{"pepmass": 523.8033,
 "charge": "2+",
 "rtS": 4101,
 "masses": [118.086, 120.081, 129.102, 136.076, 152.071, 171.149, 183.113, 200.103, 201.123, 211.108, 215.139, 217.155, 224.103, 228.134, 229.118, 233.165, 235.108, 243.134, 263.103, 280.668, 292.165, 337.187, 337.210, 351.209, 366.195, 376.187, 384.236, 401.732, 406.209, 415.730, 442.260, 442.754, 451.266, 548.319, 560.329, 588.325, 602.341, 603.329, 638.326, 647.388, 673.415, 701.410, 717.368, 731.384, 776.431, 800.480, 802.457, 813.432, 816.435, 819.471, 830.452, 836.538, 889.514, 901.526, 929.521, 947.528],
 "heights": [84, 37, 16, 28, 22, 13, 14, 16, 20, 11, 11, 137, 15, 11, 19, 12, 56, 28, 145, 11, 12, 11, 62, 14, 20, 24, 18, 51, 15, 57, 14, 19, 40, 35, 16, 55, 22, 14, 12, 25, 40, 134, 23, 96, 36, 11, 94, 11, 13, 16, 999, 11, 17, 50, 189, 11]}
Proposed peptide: VQRGFLEVV
Estimated probability: 0.99
Mods: none
Calculated monoisotopic mass: 1045.5920 Da
Mass error: +0.0 ppm
Matched intensity: 69%
Bond coverage: 7 of 8
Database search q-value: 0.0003
Measured neutral mass: 1045.592 Da
Order not fixed by the main ion series: G4-F5
Labelled peaks:
830.45  b7+
929.52  b8+
217.16  y2+
701.41  b6+
802.46  a7+
118.09  y1+
415.73  b7++
588.33  b5+
901.53  a8+
673.42  a6+
120.08  imm. F
243.13  int(LE)
201.12  int(EV-CO)
229.12  int(EV)
384.24  b3+
819.47  y7+
560.33  a5+
351.21  b6++
228.13  b2+
211.11  b2-NH3+
215.14  int(LE-CO)
947.53  y8+
813.43  b7-NH3+

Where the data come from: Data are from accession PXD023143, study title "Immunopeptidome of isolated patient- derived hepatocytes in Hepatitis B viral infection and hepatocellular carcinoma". Source organism: Homo sapiens. No protease was used to prepare these peptides. Instrument and fragmentation method: Orbitrap Fusion Lumos, HCD.